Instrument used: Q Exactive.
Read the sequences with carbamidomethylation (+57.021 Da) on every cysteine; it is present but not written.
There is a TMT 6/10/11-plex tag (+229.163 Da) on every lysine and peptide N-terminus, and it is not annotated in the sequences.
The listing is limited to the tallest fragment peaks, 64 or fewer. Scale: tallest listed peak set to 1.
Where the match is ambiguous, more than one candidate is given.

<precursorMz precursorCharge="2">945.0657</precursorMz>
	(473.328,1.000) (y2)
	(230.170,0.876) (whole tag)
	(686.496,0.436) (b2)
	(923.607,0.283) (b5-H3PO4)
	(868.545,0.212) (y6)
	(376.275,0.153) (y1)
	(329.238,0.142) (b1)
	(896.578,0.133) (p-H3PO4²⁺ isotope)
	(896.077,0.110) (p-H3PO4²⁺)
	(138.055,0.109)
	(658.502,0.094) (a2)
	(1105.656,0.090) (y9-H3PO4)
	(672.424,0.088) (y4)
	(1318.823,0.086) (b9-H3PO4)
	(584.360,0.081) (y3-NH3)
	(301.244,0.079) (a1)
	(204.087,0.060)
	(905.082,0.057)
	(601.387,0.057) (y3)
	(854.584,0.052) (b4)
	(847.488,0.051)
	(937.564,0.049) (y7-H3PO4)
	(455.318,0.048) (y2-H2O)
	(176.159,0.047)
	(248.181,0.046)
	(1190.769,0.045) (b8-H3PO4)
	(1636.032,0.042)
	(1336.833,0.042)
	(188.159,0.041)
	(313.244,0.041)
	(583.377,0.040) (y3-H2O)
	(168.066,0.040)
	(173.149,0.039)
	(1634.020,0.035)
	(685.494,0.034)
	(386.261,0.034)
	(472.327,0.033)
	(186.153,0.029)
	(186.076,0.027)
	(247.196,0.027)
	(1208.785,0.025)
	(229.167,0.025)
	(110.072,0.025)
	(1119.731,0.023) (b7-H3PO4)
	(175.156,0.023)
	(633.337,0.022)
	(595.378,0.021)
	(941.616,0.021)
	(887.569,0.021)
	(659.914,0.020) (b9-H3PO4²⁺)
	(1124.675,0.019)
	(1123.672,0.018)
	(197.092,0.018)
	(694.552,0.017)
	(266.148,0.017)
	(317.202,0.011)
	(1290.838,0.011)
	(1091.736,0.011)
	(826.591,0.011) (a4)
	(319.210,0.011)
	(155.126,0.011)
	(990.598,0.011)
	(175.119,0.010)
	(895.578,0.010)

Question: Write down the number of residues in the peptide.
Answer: Residue count: 11.

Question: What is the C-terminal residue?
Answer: That is lysine (K).

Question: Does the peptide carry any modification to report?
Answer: Yes. Modification list: phosphorylation on S5.

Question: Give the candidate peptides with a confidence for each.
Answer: VKPAS[Phospho]PVAQPK, firm, 99%